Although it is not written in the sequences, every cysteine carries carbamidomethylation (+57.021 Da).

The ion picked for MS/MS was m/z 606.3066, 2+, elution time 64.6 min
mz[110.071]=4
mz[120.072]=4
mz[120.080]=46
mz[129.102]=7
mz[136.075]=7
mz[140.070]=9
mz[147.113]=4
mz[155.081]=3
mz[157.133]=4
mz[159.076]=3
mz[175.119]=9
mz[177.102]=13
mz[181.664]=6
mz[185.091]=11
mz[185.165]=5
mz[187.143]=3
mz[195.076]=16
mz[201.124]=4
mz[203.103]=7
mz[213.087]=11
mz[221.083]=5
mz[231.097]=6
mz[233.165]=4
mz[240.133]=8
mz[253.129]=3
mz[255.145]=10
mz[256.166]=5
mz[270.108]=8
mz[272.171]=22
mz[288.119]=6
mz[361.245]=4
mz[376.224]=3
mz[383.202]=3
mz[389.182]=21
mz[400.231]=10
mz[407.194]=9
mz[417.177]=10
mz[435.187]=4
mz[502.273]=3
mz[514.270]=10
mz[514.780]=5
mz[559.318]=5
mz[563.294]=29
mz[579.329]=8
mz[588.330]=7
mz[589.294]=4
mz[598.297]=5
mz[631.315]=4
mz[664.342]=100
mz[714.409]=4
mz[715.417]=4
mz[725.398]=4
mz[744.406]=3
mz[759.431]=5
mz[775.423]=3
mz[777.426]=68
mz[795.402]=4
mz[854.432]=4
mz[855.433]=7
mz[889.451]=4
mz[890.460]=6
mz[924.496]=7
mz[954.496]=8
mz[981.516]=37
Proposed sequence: ETGFITYQPR
Estimated confidence: confident, 99%
Precursor error: +0.3 ppm | Explained intensity: 66% | Bond coverage: 8 of 9 | Protein: Copper transporter MctB (mctB, P9WJ83) | Protein positions: 191-200 | Protein's organism: Mycobacterium tuberculosis | Neutral mass: 1210.599 Da | Order not fixed by the main ion series: E1-T2
Fragment assignments:
mz[110.071]=4 ?
mz[120.072]=4 ?
mz[120.080]=46 immonium F
mz[129.102]=7 ?
mz[136.075]=7 immonium Y
mz[140.070]=9 ?
mz[147.113]=4 ?
mz[155.081]=3 ?
mz[157.133]=4 ?
mz[159.076]=3 TG internal
mz[175.119]=9 y1
mz[177.102]=13 ?
mz[181.664]=6 ?
mz[185.091]=11 ?
mz[185.165]=5 ?
mz[187.143]=3 ?
mz[195.076]=16 ?
mz[201.124]=4 ?
mz[203.103]=7 a2
mz[213.087]=11 b2-H2O
mz[221.083]=5 ?
mz[231.097]=6 b2
mz[233.165]=4 ?
mz[240.133]=8 ?
mz[253.129]=3 ?
mz[255.145]=10 y2-NH3
mz[256.166]=5 ?
mz[270.108]=8 b3-H2O
mz[272.171]=22 y2
mz[288.119]=6 b3
mz[361.245]=4 ?
mz[376.224]=3 ?
mz[383.202]=3 y3-NH3
mz[389.182]=21 YQP internal
mz[400.231]=10 y3
mz[407.194]=9 a4
mz[417.177]=10 b4-H2O
mz[435.187]=4 b4
mz[502.273]=3 ?
mz[514.270]=10 ?
mz[514.780]=5 ?
mz[559.318]=5 ?
mz[563.294]=29 y4
mz[579.329]=8 ?
mz[588.330]=7 ?
mz[589.294]=4 ?
mz[598.297]=5 ?
mz[631.315]=4 b6-H2O
mz[664.342]=100 y5
mz[714.409]=4 ?
mz[715.417]=4 ?
mz[725.398]=4 ?
mz[744.406]=3 ?
mz[759.431]=5 ?
mz[775.423]=3 ?
mz[777.426]=68 y6
mz[795.402]=4 ?
mz[854.432]=4 ?
mz[855.433]=7 ?
mz[889.451]=4 ?
mz[890.460]=6 ?
mz[924.496]=7 y7
mz[954.496]=8 ?
mz[981.516]=37 y8

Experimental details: Taxonomy: Mycobacterium tuberculosis H37Rv. Protease for the digest: trypsin. The instrument was Orbitrap Eclipse.